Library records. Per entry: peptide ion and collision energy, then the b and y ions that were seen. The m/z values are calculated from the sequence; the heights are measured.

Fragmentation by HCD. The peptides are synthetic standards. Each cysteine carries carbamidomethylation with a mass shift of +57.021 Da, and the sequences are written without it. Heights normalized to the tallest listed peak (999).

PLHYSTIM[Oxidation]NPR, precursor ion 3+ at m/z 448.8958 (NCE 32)
136.589 11 y2^2
174.605 11 b3^2
175.119 158 y1
211.144 42 b2
256.137 42 b4^2
267.129 32 y4^2
272.172 410 y2
299.653 137 b5^2
323.671 53 y5^2
348.203 389 b3
350.177 42 b6^2
386.215 494 y3
511.266 189 b4
533.250 999 y4
598.298 84 b5
646.334 168 y5
699.346 242 b6
747.382 74 y6
812.430 42 b7
834.414 53 y7
997.477 32 y8

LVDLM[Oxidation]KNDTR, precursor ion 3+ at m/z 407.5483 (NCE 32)
175.119 90 y1
213.160 60 b2
276.167 999 y2
317.169 40 y5^2
328.187 60 b3
390.687 100 y6^2
391.194 80 y3
415.726 40 b7^2
447.229 90 y7^2
473.239 90 b8^2
504.743 110 y8^2
505.237 260 y4
554.277 70 y9^2
633.331 280 y5
780.367 70 y6
893.451 10 y7

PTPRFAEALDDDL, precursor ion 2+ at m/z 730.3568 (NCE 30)
132.102 290 y1
199.108 979 b2
247.129 719 y2
296.160 20 b3
362.156 110 y3
400.208 180 b7^2
435.727 609 b8^2
452.262 130 b4
477.183 150 y4
492.269 130 b9^2
549.783 450 b10^2
590.267 110 y5
599.330 70 b5
607.296 390 b11^2
631.307 130 y11^2
661.304 70 y6
664.810 799 b12^2
670.367 280 b6
790.346 30 y7
799.410 589 b7
861.384 40 y8
870.447 999 b8
983.531 739 b9
1098.558 500 b10
1213.585 360 b11
1261.606 849 y11
1328.612 410 b12
1362.654 100 y12

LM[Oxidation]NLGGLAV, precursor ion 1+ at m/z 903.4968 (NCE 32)
189.123 40 y2
261.127 440 b2
375.170 999 b3
416.250 20 y5
488.254 240 b4
529.334 30 y6
545.275 40 b5
602.297 140 b6
643.377 20 y7
715.381 120 b7
786.418 70 b8

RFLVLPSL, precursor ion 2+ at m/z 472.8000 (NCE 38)
132.102 200 y1
219.134 220 y2
304.177 40 b2
316.187 480 y3
417.261 250 b3
429.271 20 y4
516.329 939 b4
629.413 999 b5
813.498 70 b7

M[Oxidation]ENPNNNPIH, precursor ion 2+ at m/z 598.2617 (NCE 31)
156.077 619 y1
277.085 629 b2
366.214 370 y3
391.128 589 b3
403.201 200 y7^2
480.257 150 y4
805.395 999 y7
830.310 130 b7
919.438 260 y8

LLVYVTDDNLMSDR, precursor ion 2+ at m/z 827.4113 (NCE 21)
175.119 20 y1
227.175 380 b2
290.146 20 y2
326.244 400 b3
377.178 160 y3
489.307 280 b4
508.218 140 y4
588.376 350 b5
664.793 140 y11^2
689.423 80 b6
714.327 420 y12^2
770.869 30 y13^2
804.450 70 b7
850.372 110 y7
965.399 250 y8
1033.520 20 b9
1066.447 999 y9
1146.604 90 b10
1165.515 470 y10
1277.645 30 b11
1328.579 509 y11
1427.647 100 y12

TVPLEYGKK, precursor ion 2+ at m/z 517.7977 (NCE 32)
147.113 50 y1
201.123 180 b2
275.208 10 y2
332.229 40 y3
417.740 999 y7^2
467.274 10 y8^2
495.293 110 y4
624.335 190 y5
737.419 140 y6
834.472 769 y7

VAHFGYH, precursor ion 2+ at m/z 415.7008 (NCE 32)
156.077 999 y1
171.113 50 b2
308.172 210 b3
319.140 150 y2
330.648 839 y5^2
366.167 270 y6^2
376.162 270 y3
512.262 30 b5
523.230 599 y4
660.289 110 y5
731.326 60 y6

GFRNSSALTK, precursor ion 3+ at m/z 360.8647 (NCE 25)
147.113 370 y1
181.103 10 b3^2
181.126 80 y3^2
205.097 30 b2
216.644 60 y4^2
238.124 30 b4^2
248.160 849 y2
260.160 30 y5^2
281.640 80 b5^2
303.676 20 y6^2
325.156 40 b6^2
361.198 160 b3
361.245 879 y3
432.282 999 y4
438.749 470 y8^2
475.241 300 b4
512.283 70 y9^2
519.314 320 y5
562.273 160 b5
606.346 40 y6
649.305 130 b6
720.342 100 b7

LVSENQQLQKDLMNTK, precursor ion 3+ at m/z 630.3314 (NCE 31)
147.113 60 y1
213.160 160 b2
248.160 50 y2
362.203 60 y3
493.244 30 y4
606.328 50 y5
609.829 10 y10^2
673.858 10 y11^2
721.355 50 y6
730.880 160 y12^2
795.401 70 y13^2
838.917 999 y14^2
849.450 30 y7
888.451 140 y15^2
977.508 40 y8
1090.593 50 y9
1218.651 20 y10